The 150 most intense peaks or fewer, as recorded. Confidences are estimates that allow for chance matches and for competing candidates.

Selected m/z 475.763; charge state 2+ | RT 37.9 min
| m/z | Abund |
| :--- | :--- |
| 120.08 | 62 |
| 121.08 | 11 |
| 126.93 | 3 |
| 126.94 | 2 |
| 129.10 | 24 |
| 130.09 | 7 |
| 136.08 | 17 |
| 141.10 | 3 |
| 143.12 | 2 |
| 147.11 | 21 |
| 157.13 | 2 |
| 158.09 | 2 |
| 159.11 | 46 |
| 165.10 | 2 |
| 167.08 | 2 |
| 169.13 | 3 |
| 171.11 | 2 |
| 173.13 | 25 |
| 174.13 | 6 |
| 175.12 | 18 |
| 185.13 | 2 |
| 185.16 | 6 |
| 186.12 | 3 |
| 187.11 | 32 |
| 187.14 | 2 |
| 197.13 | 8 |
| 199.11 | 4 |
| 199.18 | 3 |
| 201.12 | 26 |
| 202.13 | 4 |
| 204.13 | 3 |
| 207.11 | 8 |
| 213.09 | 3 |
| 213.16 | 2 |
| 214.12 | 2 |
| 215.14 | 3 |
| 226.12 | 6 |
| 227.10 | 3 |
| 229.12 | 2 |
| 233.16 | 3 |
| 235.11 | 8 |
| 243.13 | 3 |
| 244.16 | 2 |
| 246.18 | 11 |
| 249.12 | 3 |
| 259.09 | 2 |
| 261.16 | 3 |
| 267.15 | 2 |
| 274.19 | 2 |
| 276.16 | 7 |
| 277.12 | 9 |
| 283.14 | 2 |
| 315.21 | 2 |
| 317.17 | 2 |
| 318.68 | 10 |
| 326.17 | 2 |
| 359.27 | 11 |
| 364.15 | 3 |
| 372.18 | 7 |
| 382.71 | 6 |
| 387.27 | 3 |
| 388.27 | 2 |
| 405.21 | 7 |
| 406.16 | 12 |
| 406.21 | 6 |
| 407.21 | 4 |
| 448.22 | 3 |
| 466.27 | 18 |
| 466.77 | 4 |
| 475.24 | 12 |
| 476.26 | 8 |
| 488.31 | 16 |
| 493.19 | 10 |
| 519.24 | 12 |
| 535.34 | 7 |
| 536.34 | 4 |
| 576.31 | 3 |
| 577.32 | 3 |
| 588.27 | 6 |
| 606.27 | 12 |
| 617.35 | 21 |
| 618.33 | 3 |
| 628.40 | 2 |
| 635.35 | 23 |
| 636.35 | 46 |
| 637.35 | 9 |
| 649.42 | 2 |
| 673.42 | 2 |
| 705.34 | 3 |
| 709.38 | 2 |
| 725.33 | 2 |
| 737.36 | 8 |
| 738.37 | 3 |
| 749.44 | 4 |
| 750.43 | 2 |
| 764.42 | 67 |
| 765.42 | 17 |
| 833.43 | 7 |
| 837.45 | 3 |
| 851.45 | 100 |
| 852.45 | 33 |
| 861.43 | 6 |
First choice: VSFEELVK (confidence 0.99)
Mods: none; Molecular formula: C44H71N9O14; Monoisotopic mass: 949.5120 Da; Explained intensity: 57%; Cleavages seen: 7 of 7; Protein: GDP-mannose 4,6 dehydratase (Gmds, A0A2B4RQE8); Location: 270-277; Stretches of unproven order: none
Labelled peaks: 147.11 (y1) | 246.18 (y2) | 359.27 (y3) | 488.31 (y4) | 617.35 (y5) | 764.42 (y6) | 382.71 (y6^2) | 851.45 (y7) | 187.11 (b2) | 705.34 (b6) | 129.10 (y1-H2O) | 130.09 (y1-NH3) | 833.43 (y7-H2O) | 159.11 (a2) | 185.16 (int. LV-CO) | 207.11 (int. SF-CO) | 213.16 (int. LV) | 215.14 (int. EL-CO) | 235.11 (int. SF) | 243.13 (int. EL) | 249.12 (int. FE-CO) | 259.09 (int. EE) | 277.12 (int. FE) | 364.15 (int. SFE) | 372.18 (int. EEL) | 406.16 (int. FEE) | 493.19 (int. SFEE) | 120.08 (immonium F) | 121.08 (immonium F 13C) | 765.42 (y6 13C) | 852.45 (y7 13C)

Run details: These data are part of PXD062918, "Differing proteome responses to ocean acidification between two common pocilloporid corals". The material is from Stylophora pistillata. Sample details: material: whole body tissue; treatment: seawater pCO2 ~940 ppm; time: 62 days; medium: seawater at 28 C; method: Q Exactive HF, label-free. Digestion enzyme: trypsin. MS/MS fragmentation: HCD.